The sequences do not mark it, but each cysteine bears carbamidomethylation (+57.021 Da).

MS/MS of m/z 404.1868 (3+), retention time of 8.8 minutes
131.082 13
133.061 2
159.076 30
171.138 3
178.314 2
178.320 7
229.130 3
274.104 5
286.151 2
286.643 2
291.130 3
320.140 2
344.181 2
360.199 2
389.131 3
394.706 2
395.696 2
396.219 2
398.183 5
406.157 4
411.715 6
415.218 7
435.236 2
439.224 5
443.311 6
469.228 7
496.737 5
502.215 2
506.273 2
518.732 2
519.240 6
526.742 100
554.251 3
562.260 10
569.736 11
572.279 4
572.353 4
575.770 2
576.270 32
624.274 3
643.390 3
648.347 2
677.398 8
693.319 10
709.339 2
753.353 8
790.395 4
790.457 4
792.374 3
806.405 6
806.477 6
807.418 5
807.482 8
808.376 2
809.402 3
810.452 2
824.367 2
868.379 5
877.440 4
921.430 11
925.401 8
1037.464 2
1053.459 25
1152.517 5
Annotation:
| m/z | ion |
|---|---|
| 360.199 | y3 |
| 572.279 | y5 |
| 286.643 | y5^2+ |
| 709.339 | y6 |
| 411.715 | y7^2+ |
| 469.228 | y8^2+ |
| 526.742 | y9^2+ |
| 562.260 | y10^2+ |
| 344.181 | z3 |
| 693.319 | z6 |
| 806.405 | z7 |
| 921.430 | z8 |
| 518.732 | z9^2+ |
| 554.251 | z10^2+ |
| 159.076 | b2 |
| 274.104 | b3 |
| 389.131 | b4 |
| 502.215 | b5 |
| 320.140 | b6^2+ |
| 291.130 | c3 |
| 406.157 | c4 |
| 519.240 | c5 |
| 753.353 | c7 |
| 868.379 | c8 |
| 925.401 | c9 |
| 1053.459 | c10 |
| 286.151 | y2-17 |
| 1037.464 | z9+1 |
| 131.082 | a2 |
| 398.183 | p-18^3+ |
Putative peptide: SADDLHPDGQR
P(correct): 99%
Monoisotopic mass: 1209.5374 Da
Intensity explained: 64%
Cleavages seen: 10 of 10
Measured neutral mass: 1209.539 Da
Order taken from the database: none

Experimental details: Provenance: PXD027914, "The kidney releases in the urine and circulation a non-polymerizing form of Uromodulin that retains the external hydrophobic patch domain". Conditions of this sample: organism: Homo sapiens; method: Orbitrap Fusion Lumos, trypsin digest, EThcD. Proteins were proteolysed with trypsin. Acquired with EThcD fragmentation.